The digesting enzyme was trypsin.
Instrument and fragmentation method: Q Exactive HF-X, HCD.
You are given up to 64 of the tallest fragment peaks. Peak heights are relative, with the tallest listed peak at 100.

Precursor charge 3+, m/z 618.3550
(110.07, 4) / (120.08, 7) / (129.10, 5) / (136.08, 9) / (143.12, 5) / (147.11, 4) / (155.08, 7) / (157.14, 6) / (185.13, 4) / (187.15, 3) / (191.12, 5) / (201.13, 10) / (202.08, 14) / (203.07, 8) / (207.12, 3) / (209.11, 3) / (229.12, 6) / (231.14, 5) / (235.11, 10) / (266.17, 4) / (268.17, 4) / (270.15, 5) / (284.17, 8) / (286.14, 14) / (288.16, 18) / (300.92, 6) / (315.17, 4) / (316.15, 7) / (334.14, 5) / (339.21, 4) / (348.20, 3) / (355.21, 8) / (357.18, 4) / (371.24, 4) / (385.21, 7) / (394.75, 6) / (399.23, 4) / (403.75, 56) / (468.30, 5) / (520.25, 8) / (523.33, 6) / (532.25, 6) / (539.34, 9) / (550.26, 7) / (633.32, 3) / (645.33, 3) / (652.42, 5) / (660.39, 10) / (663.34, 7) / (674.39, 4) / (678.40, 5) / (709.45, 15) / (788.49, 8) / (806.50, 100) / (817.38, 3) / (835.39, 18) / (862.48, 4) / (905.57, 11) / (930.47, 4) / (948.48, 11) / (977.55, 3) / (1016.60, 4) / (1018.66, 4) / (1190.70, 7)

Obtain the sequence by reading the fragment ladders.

Neutral precursor mass: 1852.043 Da, from m/z 618.3550 at charge 3+.

Start at 19.018 (water plus a proton) and follow the y series from the C-terminus:
y1 147.11: +128.09 = K
y2 284.17: +137.06 = H
y3 355.21: +71.04 = A
y4 468.30: +113.09 = L/I
y5 539.34: +71.04 = A
y6 652.42: +113.08 = L/I
y7 709.45: +57.03 = G
y8 806.50: +97.05 = P
y9 905.57: +99.07 = V
y10 1018.66: +113.09 = L/I
y12 1190.70: +172.04 = a gap that could be D + G
From the final y ion to the full peptide (MH+): 662.35 = a gap of unknown composition

The b series is read from the N-terminus and starts from a proton (1.007):
b2 203.07: +202.06 = a gap that could be A + M, or D + S
b3 316.15: +113.08 = L/I
b5 550.26: +234.11 = a gap that could be A + Y, or F + S, or H + P
b6 663.34: +113.08 = L/I
b8 835.39: +172.05 = a gap that could be D + G
b9 948.48: +113.09 = L/I

These steps get as far as {202.06}L{234.11}L{172.05}LVPGLALAHK, leaving the gaps open. Mass does not tell L from I, so L stands for either.

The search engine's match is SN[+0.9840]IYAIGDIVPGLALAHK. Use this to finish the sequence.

202.06 Da is SN[+0.9840], whose residues add up to 202.059.
234.11 Da is YA, whose residues add up to 234.100.
172.05 Da is GD, whose residues add up to 172.048.
Total: 1852.009 Da calculated, 1852.043 Da from the precursor.

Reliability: 90%
Fragment annotation: y1+ = 147.11, y2+ = 284.17, y3+ = 355.21, y4+ = 468.30, y5+ = 539.34, y6+ = 652.42, y7+ = 709.45, y8+ = 806.50, y8++ = 403.75, y9+ = 905.57, y10+ = 1018.66, y12+ = 1190.70, b2+ = 203.07, b3+ = 316.15, b5+ = 550.26, b6+ = 663.34, b8+ = 835.39, b9+ = 948.48, y1-H2O+ = 129.10, y2-H2O+ = 266.17, b5-H2O+ = 532.25, b6-H2O+ = 645.33, b8-H2O+ = 817.38, b9-H2O+ = 930.47, a3+ = 288.16, PG internal = 155.08, AI-CO internal = 157.14, AI internal = 185.13, N[+0.9840]I-CO internal = 201.13, YA-CO internal = 207.12, AH internal = 209.11, N[+0.9840]I internal = 229.12, YA internal = 235.11, PGL internal = 268.17, IGD internal = 286.14, PGLA internal = 339.21, IYA internal = 348.20, AIGD internal = 357.18, GDIV internal = 385.21, IGDI internal = 399.23, PGLALA internal = 523.33, H immonium = 110.07, Y immonium = 136.08